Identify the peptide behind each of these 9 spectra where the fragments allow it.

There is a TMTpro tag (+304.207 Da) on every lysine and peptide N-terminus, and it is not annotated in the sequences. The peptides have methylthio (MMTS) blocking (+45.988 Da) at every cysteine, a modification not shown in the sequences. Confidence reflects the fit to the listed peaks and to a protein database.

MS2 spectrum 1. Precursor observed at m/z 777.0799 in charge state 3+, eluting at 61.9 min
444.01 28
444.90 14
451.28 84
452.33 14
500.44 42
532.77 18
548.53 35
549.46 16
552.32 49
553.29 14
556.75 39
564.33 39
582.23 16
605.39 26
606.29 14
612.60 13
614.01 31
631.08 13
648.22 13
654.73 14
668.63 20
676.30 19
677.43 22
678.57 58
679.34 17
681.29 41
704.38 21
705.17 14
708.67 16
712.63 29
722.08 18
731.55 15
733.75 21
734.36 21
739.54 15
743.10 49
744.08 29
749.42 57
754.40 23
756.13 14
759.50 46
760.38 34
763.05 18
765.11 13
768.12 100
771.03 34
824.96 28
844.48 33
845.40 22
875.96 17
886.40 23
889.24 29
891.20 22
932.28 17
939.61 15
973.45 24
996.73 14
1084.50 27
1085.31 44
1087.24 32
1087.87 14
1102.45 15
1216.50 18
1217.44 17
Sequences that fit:
1) EDSIHILNEEYETK at M+1, 98%
Calculated mass: 2327.2142 Da | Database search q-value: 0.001
Assigned peaks: y1 (451.28), y1 iso1 (452.33), b6++ (500.44), y2 (552.32), y2 iso1 (553.29), b7++ (556.75), b8++ (614.01), b9++ (678.57), y3 (681.29), y9++ (722.08), b10++ (743.10), b4 (749.42), p-H2O+++ (771.03), y4 (844.48), y4 iso1 (845.40), b5 (886.40), b12++ (889.24), b13++ (939.61), y5 (973.45), y6-H2O (1084.50), y6 (1102.45), y7 (1216.50), y7 iso1 (1217.44)

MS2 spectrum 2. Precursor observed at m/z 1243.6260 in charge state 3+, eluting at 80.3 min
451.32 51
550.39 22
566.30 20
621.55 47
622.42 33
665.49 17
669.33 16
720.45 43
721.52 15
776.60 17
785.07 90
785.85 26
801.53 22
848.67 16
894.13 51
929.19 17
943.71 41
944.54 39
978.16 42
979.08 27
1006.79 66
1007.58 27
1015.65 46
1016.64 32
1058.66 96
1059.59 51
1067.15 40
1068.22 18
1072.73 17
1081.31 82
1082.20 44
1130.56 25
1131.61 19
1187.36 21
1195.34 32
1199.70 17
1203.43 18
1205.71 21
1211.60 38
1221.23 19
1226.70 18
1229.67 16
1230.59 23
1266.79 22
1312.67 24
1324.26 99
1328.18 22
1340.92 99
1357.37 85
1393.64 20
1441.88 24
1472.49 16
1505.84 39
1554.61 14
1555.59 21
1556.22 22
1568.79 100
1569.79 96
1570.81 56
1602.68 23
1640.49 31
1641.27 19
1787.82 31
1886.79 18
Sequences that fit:
1) GLGHGAFGEVY(ph)EGQVSGMPNDPSPLQVAVK, 45%
2) GLGHGAFGEVYEGQVS(ph)GMPNDPSPLQVAVK, 40%
3) something unlisted, 15%
Too few site-determining ions to place the modification firmly.
Assigned peaks (top candidate): y1 (451.32), y2 (550.39), y3 (621.55), b4 (669.33), y4 (720.45), y4 iso1 (721.52), y12++ (785.07), b12++ (801.53), y5 (848.67), b14++ (894.13), b15++ (943.71), b16-H2O++ (978.16), b17++ (1015.65), y7 (1058.66), y7 iso1 (1059.59), b18++ (1081.31), b9 (1130.56), b9 iso1 (1131.61), b10-H2O (1211.60), b10 (1229.67), y23++ (1393.64), b27++ (1554.61), y12 (1568.79), y12 iso1 (1569.79)

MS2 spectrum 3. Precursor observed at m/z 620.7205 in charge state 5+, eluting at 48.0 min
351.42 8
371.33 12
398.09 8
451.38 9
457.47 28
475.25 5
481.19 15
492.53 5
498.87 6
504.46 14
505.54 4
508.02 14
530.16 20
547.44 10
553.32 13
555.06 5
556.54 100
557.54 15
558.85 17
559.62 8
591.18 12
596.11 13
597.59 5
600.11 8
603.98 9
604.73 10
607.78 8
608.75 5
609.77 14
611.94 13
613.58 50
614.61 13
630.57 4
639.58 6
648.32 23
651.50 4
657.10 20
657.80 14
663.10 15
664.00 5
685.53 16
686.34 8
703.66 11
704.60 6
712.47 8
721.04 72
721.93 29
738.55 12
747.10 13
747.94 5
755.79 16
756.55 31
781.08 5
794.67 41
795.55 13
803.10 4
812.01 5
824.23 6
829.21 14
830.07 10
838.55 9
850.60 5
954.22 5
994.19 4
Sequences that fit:
1) GPAVEGGHVNMAFSQSN(deam)PPSELHK, 65%
2) GPAVEGGHVNMAFSQ(deam)SNPPSELHK, 20%
3) GPAVEGGHVN(deam)MAFSQSNPPSELHK, 5%
Too few site-determining ions to place the modification firmly.
Assigned peaks (top candidate): y3++ (351.42), y1 (451.38), y6++ (508.02), b3 (530.16), b9++ (555.06), y7++ (556.54), b10++ (611.94), y12++ (838.55)

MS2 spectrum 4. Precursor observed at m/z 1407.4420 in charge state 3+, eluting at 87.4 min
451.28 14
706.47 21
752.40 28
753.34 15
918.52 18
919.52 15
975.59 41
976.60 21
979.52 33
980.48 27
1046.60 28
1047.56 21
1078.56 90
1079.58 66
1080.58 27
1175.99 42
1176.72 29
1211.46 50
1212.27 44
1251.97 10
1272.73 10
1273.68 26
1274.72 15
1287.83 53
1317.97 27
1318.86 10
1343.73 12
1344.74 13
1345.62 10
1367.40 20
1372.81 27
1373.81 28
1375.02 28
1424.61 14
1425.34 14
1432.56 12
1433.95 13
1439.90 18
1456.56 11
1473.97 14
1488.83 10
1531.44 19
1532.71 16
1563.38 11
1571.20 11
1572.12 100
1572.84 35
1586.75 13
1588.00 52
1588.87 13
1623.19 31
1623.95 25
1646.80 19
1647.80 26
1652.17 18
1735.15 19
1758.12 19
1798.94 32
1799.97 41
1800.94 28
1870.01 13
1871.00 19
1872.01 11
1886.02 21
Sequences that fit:
1) QGFDLN(deam)VPGGEIDASLKAPDVDVNIAGPDAALK, 60%
2) Q(deam)GFDLNVPGGEIDASLKAPDVDVNIAGPDAALK, 30%
Too few site-determining ions to place the modification firmly.
Assigned peaks (top candidate): y1 (451.28), y4 (706.47), b4 (752.40), b4 iso1 (753.34), y6 (918.52), y7 (975.59), y7 iso1 (976.60), y8 (1046.60), y8 iso1 (1047.56), b17++ (1175.99), b18++ (1211.46), y19++ (1251.97), b10-H2O (1272.73), y10 or b10-NH3 (1273.68), b20++ (1317.97), y21++ (1344.74), b21++ (1367.40), y11 (1372.81), y11 iso1 (1373.81), b22++ (1424.61), b24++ (1531.44), b12 (1532.71), y26++ (1571.20), b25++ (1588.00), b26++ (1623.19), b13 (1647.80), b27++ (1652.17), y29++ (1735.15), b29++ (1758.12), y15 (1798.94), y15 iso1 (1799.97), y16 (1870.01)

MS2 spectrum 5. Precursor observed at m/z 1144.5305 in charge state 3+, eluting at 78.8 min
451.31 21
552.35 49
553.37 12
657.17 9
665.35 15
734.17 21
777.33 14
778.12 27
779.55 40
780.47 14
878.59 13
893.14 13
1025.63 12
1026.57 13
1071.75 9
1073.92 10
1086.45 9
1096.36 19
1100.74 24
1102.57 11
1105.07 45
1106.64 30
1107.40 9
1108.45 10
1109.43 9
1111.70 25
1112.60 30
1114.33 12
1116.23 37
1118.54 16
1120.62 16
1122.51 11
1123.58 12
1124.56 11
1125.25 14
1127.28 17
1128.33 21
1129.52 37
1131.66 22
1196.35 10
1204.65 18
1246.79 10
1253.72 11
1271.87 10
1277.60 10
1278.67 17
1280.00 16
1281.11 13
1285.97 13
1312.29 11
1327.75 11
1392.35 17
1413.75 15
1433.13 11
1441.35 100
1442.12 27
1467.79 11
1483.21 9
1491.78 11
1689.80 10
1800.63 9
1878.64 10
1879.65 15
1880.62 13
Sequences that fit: no reliable match

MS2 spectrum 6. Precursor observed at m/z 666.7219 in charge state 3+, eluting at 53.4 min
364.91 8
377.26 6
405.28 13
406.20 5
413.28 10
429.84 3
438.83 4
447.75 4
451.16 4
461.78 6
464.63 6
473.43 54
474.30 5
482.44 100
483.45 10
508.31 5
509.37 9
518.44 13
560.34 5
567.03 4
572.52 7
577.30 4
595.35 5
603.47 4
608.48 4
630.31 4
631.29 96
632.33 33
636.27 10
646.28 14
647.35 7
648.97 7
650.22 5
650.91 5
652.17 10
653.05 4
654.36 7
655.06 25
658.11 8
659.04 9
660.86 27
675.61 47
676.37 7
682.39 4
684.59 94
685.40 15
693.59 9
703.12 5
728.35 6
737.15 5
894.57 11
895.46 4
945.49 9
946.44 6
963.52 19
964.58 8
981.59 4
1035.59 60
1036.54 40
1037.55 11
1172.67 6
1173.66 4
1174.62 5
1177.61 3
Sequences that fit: no confident match

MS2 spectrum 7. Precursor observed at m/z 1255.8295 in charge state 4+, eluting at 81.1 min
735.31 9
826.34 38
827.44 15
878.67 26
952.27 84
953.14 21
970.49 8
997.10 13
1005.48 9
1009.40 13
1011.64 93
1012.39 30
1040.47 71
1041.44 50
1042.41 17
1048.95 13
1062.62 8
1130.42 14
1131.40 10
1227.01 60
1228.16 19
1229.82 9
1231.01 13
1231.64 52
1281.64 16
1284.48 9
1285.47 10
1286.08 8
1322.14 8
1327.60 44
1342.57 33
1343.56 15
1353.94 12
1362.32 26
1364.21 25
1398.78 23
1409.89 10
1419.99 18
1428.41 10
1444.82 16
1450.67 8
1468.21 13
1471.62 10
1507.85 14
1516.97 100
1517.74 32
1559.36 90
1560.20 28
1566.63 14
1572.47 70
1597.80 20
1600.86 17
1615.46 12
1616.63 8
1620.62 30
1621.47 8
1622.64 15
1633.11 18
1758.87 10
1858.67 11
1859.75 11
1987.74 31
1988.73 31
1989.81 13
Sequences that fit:
1) MAGFDGSAWDEEEEEPPDHQYYNDFPGKEPPLGGVVDMR at M+1, 85%
2) something unlisted, 15%
Calculated mass: 5018.2937 Da
Assigned peaks: b5 (826.34), b5 iso1 (827.44), y14++ (878.67), b7 (970.49), y24+++ (1011.64), y10 (1040.47), y19++ (1229.82), b20++ (1281.64), b28+++ or y20-H2O++ (1284.48), b10 (1342.57), b10 iso1 (1343.56), y21++ (1362.32), y34+++ (1398.78), y22++ (1419.99), b22++ (1444.82), y23++ (1468.21), b11 (1471.62), y24-H2O++ (1507.85), y24++ (1516.97), b24++ (1559.36), b25++ (1633.11), b14 (1858.67), b14 iso1 (1859.75), b15 (1987.74), b15 iso1 (1988.73)

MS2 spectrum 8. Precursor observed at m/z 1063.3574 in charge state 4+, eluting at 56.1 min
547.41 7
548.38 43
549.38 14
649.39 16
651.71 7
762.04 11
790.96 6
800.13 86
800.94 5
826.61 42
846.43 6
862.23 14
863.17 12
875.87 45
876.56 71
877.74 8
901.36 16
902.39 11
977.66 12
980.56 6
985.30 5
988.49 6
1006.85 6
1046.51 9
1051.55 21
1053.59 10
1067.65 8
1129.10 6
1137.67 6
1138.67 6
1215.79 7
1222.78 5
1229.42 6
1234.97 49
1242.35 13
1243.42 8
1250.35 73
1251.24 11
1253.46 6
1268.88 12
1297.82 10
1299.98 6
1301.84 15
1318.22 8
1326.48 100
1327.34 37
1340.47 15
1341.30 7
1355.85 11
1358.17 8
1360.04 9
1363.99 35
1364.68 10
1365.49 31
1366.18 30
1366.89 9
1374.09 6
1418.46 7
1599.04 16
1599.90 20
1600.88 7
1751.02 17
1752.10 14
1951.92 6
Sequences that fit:
1) KQKPQEVPQENGMEDPSISFSKPK at M+1, 98%
Calculated mass: 4248.3895 Da | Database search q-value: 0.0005
Assigned peaks: y2 (548.38), y2 iso1 (549.38), b3++ (649.39), y6++ (651.71), b5++ (762.04), y9++ (800.13), b6++ (826.61), b14+++ (846.43), b7++ (875.87), y3 (980.56), b9++ (988.49), b10++ (1053.59), y4 (1067.65), y15++ (1137.67), b12++ (1138.67), b22+++ (1234.97), y17++ (1250.35), b14++ (1268.88), b3 (1297.82), y18++ (1299.98), y6 (1301.84), b15++ (1326.48), y19++ (1363.99), b16-H2O++ or b16-NH3++ (1366.18), b17++ (1418.46), y9 (1599.04), b7 (1751.02), b7 iso1 (1752.10)

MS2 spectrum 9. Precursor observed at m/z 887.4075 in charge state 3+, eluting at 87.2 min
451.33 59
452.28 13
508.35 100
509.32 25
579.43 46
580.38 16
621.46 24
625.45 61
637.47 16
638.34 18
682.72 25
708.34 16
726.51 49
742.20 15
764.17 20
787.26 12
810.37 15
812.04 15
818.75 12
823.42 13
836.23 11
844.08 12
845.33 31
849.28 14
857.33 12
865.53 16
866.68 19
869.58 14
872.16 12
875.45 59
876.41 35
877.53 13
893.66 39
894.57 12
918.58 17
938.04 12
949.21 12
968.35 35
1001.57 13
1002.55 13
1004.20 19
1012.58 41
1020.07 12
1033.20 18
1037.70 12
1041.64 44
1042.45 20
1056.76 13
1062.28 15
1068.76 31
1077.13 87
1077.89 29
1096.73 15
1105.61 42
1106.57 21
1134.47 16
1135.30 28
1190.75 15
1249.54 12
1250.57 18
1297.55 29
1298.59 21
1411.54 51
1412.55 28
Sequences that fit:
1) TS(ph)TIMTDYNPNYCFAGK, 65%
2) TST(ph)IMTDYNPNYCFAGK, 20%
3) T(ph)STIMTDYNPNYCFAGK, 10%
Too few site-determining ions to place the modification firmly.
Assigned peaks (top candidate): y1 (451.33), y1 iso1 (452.28), y2 (508.35), y2 iso1 (509.32), y3 (579.43), y3 iso1 (580.38), y8++ (625.45), y4 (726.51), y10++ (764.17), b4 (787.26), b11++ (812.04), y12++ (872.16), y5 (875.45), y5 iso1 (876.41), b12++ (893.66), b13++ (968.35), b6-H2O (1001.57), b14++ (1041.64), b16-H3PO4++ (1056.76), b15++ (1077.13), b16++ (1105.61), b7 (1134.47), y8 (1249.54), b8 (1297.55), b8 iso1 (1298.59), b9 (1411.54), b9 iso1 (1412.55)

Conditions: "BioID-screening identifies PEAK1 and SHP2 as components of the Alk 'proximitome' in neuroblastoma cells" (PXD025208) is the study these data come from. The specimen is from Homo sapiens. Protease: trypsin. Peptides were fragmented with CID and the spectra were recorded on Orbitrap Fusion Lumos. Fragment masses are of low resolution, good to about 0.5 m/z.